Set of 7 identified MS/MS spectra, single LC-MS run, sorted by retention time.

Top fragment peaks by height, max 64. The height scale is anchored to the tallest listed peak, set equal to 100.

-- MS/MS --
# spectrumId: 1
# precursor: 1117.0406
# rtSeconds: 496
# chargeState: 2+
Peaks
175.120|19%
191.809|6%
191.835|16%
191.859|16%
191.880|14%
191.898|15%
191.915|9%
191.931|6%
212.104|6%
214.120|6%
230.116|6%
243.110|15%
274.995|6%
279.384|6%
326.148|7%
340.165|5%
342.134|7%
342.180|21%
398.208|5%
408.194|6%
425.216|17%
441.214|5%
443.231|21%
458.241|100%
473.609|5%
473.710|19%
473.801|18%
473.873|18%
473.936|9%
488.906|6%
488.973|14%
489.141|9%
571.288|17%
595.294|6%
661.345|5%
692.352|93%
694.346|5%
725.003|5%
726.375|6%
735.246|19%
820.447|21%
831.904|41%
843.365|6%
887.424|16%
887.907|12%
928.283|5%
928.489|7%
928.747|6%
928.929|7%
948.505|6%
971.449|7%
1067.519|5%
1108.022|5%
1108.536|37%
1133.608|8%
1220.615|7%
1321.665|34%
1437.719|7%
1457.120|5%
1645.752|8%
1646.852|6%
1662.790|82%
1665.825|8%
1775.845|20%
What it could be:
* VNQTQPEDTSGQQKPHPGER [almost certain, 99%]
Fragment assignments: y1 at 175.12 | int(QT-H2O) at 212.10 | b2 at 214.12 | int(QT) at 230.12 | int(NQ) at 243.11 | int(PED) at 342.13 | b3 at 342.18 | b4-H2O at 425.22 | y4-NH3 at 441.21 | b4 at 443.23 | y4 at 458.24 | b5 at 571.29 | y5 at 595.29 | y12++ at 661.35 | y6 at 692.35 | y7 at 820.45 | y15++ at 831.90 | y16-NH3++ at 887.42 | y8 at 948.51 | y19++ at 1067.52 | p-H2O++ at 1108.02 | p-NH3++ at 1108.54 | y10 at 1133.61 | y11 at 1220.62 | y12 at 1321.67 | y15-NH3 at 1645.75 | y15 at 1662.79 | b16 at 1775.85

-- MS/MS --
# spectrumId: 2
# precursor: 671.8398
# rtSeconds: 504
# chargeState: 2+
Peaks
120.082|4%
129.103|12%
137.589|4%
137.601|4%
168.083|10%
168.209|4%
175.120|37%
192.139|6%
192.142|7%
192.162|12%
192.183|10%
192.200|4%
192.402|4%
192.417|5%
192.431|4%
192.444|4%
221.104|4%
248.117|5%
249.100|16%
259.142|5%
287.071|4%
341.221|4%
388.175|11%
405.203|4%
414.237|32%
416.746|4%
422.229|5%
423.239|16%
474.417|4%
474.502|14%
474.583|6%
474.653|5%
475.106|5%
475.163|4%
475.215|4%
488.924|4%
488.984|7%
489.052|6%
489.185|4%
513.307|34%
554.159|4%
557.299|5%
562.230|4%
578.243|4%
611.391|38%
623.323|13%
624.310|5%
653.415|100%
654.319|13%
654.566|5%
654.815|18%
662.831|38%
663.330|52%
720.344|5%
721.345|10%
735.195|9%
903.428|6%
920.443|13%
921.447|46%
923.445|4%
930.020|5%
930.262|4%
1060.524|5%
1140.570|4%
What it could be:
* QHRPSNAEFTR [highly likely, 90%]
Fragment assignments: imm. F at 120.08 | y1 at 175.12 | b2-H2O at 248.12 | b2-NH3 at 249.10 | y2-NH3 at 259.14 | b3-NH3 at 405.20 | b3 at 422.23 | y3 at 423.24 | y5 at 623.32 | p-H2O++ at 662.83 | p-NH3++ at 663.33 | y6-NH3 at 720.34 | y8-H2O at 903.43 | b8 at 920.44 | y8 at 921.45 | y9-NH3 at 1060.52

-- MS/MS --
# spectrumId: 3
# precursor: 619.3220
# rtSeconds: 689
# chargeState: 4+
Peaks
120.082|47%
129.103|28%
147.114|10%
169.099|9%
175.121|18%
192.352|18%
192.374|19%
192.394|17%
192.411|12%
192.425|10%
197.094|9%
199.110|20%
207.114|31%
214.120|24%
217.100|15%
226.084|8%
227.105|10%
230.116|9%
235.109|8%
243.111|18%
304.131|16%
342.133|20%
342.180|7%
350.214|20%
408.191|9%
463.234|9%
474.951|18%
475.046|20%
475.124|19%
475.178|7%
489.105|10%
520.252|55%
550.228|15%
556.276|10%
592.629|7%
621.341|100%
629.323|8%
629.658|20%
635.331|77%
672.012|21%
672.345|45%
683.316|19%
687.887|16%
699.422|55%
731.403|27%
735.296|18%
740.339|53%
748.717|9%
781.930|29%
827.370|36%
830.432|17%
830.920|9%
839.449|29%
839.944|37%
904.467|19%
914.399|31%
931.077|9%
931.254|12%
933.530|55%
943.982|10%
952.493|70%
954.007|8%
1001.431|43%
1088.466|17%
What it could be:
* VNQTQPEDTSGQQKPHPGERLK [highly likely, 90%]
Fragment assignments: y1-H2O at 129.10 | y1 at 147.11 | b2-NH3 at 197.09 | b2 at 214.12 | int(PED) at 342.13 | b3 at 342.18 | y6++ at 350.21 | y17+++ at 635.33 | y12++ at 687.89 | y6 at 699.42 | y13++ at 731.40 | y14++ at 781.93 | y15-H2O++ at 830.43 | y15++ at 839.45 | y15++ iso1 at 839.94 | y8 at 933.53 | y17-NH3++ at 943.98 | y17++ at 952.49

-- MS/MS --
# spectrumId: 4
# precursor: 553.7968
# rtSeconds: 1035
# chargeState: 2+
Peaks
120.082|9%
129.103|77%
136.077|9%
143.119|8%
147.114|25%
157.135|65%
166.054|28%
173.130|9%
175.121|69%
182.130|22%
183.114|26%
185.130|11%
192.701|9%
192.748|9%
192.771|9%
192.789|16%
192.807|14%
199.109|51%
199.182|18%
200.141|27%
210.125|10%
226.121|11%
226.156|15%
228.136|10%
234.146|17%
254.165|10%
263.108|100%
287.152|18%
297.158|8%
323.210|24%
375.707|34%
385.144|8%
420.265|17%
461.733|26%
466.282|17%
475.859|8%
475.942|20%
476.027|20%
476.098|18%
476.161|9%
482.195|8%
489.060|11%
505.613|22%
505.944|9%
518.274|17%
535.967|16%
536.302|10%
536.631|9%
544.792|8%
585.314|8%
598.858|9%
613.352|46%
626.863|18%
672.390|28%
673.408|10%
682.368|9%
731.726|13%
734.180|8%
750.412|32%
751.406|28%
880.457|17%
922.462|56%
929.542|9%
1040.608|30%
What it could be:
* AIGDHFYKR [almost certain, 99%]
Fragment assignments: imm. F at 120.08 | imm. Y at 136.08 | a2 at 157.14 | y1 at 175.12 | b2 at 185.13 | y5++ at 375.71 | y7++ at 461.73 | y3 at 466.28 | y8++ at 518.27 | p-H2O++ at 544.79 | y4 at 613.35 | y5 at 750.41 | y7 at 922.46

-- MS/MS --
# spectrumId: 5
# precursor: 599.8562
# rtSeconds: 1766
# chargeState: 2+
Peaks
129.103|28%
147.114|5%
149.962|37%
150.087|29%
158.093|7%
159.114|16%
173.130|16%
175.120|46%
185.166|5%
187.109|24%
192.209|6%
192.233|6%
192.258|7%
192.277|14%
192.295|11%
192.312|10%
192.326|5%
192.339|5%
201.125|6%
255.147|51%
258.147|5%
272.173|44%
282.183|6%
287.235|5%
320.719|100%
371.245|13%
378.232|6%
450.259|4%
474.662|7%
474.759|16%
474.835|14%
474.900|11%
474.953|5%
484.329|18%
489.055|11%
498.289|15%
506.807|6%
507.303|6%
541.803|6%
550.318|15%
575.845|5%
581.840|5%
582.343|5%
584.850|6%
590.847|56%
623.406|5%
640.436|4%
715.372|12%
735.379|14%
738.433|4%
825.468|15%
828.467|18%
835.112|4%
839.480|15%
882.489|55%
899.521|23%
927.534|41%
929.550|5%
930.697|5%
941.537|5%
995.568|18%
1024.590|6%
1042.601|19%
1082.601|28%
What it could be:
* VSLGSDRLVPR [almost certain, 99%]
Fragment assignments: y1-NH3 at 158.09 | a2 at 159.11 | int(SL-CO) at 173.13 | y1 at 175.12 | b2 at 187.11 | int(SL) at 201.13 | y2-NH3 at 255.15 | int(SLG) at 258.15 | y2 at 272.17 | b3-H2O at 282.18 | y5++ at 320.72 | y3 at 371.25 | y6++ at 378.23 | y8++ at 450.26 | y4 at 484.33 | y9-NH3++ at 498.29 | y9++ at 506.81 | y10-NH3++ at 541.80 | y10++ at 550.32 | p-H2O++ at 590.85 | y5-NH3 at 623.41 | y5 at 640.44 | b7 at 715.37 | y6-NH3 at 738.43 | y7-NH3 at 825.47 | b8 at 828.47 | y8-NH3 at 882.49 | y8 at 899.52 | b9 at 927.53 | y9-NH3 at 995.57 | b10 at 1024.59 | y10-NH3 at 1082.60

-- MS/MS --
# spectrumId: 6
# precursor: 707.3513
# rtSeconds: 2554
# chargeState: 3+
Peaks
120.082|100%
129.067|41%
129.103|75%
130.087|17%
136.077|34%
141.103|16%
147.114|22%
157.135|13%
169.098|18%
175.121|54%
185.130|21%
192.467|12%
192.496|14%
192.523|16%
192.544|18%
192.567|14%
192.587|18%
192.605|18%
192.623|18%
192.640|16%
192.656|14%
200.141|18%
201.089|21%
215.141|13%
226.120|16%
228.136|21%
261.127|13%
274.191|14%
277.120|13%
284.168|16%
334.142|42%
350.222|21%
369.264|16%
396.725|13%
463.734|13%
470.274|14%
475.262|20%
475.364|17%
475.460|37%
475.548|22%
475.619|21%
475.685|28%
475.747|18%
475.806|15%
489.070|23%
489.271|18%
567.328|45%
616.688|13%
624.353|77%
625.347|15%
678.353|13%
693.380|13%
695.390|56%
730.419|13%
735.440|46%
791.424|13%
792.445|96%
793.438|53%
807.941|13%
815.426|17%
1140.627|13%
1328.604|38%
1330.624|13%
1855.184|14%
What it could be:
* GSFEAPRYEGSFPAGPPPTR [highly likely, 90%]
Fragment assignments: imm. F at 120.08 | imm. Y at 136.08 | y1 at 175.12 | int(PAG) at 226.12 | y5++ at 284.17 | y8++ at 396.73 | y4 at 470.27 | y5 at 567.33 | y6 at 624.35 | y7 at 695.39 | y8 at 792.45 | b12 at 1328.60

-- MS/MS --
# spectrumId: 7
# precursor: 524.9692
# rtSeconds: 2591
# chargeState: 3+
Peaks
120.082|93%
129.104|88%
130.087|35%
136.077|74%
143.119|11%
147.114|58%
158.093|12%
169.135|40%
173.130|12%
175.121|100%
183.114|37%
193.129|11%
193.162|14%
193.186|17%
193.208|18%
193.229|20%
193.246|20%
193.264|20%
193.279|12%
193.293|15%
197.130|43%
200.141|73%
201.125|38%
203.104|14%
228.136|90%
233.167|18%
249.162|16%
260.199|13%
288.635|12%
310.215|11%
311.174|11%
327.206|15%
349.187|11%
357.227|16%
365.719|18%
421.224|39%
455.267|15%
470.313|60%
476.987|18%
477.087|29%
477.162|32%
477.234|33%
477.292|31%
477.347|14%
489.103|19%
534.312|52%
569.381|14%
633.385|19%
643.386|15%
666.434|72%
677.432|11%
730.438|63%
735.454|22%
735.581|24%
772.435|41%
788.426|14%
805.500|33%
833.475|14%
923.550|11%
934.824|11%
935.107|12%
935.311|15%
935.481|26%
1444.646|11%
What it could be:
* LNVQVTSTPVIVM[+15.9949]R [almost certain, 99%]
Fragment assignments: y1-NH3 at 158.09 | y1 at 175.12 | a2 at 200.14 | b2 at 228.14 | int(PVI) at 310.22 | b3 at 327.21 | y3-CH4SO at 357.23 | y6++ at 365.72 | y3 at 421.22 | b4 at 455.27 | y4-CH4SO at 470.31 | y4 at 534.31 | y5-CH4SO at 569.38 | y5 at 633.39 | y6-CH4SO at 666.43 | y6 at 730.44

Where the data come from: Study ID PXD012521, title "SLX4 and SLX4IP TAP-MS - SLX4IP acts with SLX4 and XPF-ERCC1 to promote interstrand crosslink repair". Derived from Homo sapiens. The proteins had been digested by trypsin. For these measurements the instrument was Q Exactive and fragmentation was done by HCD.